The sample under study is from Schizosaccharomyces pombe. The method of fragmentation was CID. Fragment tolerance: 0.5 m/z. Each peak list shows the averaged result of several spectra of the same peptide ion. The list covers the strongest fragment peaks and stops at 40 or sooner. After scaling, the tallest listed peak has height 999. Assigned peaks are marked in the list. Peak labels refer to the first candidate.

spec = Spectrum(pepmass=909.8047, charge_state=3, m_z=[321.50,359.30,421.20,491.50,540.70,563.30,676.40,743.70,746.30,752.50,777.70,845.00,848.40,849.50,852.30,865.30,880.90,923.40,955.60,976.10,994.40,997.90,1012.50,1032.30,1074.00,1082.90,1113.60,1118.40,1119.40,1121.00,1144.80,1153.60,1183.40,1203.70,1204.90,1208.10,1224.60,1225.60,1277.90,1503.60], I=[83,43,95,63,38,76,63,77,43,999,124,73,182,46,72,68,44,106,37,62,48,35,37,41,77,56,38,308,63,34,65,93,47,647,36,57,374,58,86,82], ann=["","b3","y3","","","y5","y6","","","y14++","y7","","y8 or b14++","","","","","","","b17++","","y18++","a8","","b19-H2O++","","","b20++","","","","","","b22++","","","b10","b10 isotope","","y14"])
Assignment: TQEIFNFC(+57.02)AIPQVM(+15.99)AIATLAAVFR [0.90]
Chemical formula: C124H195N31O34S2
Theoretical neutral mass: 2726.3924 Da
Bonds covered: 9 of 23
From protein: Squalene synthase (erg9, P36596)